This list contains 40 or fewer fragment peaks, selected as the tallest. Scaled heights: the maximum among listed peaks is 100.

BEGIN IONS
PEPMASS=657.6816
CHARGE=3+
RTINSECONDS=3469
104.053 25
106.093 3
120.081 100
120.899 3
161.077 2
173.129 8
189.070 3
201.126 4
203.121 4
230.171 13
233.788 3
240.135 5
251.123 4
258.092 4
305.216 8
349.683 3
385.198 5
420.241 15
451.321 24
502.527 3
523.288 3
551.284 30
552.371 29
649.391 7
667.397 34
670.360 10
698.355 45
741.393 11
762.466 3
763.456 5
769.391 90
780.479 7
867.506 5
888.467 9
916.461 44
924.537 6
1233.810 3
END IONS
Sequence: (+304.21)-DMFAFMGSLDTK(+304.21)
ID confidence: 99%
Theoretical neutral mass: 1970.0139 Da; Precursor mass error: +4.6 ppm; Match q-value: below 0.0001; Organism: Mus musculus; Precursor neutral mass: 1970.023 Da
Annotation: 120.081 is immonium F | 769.391 is b4 | 698.355 is b3 | 916.461 is b5 | 667.397 is y3 | 551.284 is b2 | 552.371 is y2 | 104.053 is immonium M | 451.321 is y1 | 420.241 is b1 | 741.393 is a4 | 670.360 is a3 | 888.467 is a5 | 173.129 is internal SL-CO | 305.216 is whole tag | 649.391 is y3-H2O | 780.479 is y4 | 924.537 is y6 | 763.456 is y4-NH3 | 867.506 is y5 | 201.126 is internal SL | 189.070 is internal MG | 762.466 is y4-H2O | 523.288 is a2 | 161.077 is internal MG-CO

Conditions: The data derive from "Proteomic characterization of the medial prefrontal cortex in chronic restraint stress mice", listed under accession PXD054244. Source organism: Mus musculus. Recorded for this sample: material: medial prefrontal cortex. Proteins were digested with trypsin. Run on Orbitrap Fusion Lumos.